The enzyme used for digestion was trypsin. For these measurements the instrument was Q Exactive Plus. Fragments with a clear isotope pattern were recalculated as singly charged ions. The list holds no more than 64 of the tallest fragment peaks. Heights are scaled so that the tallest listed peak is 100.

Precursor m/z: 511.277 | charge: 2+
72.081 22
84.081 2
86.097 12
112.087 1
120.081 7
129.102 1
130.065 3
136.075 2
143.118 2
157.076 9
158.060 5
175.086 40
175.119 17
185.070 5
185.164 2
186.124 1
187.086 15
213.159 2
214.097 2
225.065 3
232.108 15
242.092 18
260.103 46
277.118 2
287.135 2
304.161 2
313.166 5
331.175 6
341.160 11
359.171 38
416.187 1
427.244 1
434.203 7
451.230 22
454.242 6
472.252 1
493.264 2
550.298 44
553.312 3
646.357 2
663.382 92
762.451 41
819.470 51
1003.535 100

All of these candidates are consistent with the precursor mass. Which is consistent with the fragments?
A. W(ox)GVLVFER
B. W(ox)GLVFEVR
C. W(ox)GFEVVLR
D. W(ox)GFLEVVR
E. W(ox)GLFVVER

Best fit: A
The b and y ions that match come to 10 for A, 6 for B, 4 for C, 4 for D and 5 for E.

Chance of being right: 90%
Assigned peaks: 72.081 [V immonium] | 86.097 [L/I immonium] | 112.087 [R-NH3 immonium] | 120.081 [F immonium] | 175.086 [a1] | 175.119 [y1] | 185.164 [int(VL-CO)] | 213.159 [int(VL)] | 232.108 [a2] | 242.092 [b2-H2O] | 260.103 [b2] | 277.118 [int(FE)] | 287.135 [y2-NH3] | 304.161 [y2] | 331.175 [a3] | 341.160 [b3-H2O] | 359.171 [b3] | 434.203 [y3-NH3] | 451.230 [y3] | 454.242 [b4-H2O] | 472.252 [b4] | 550.298 [y4] | 553.312 [b5-H2O] | 646.357 [y5-NH3] | 663.382 [y5] | 762.451 [y6] | 819.470 [y7]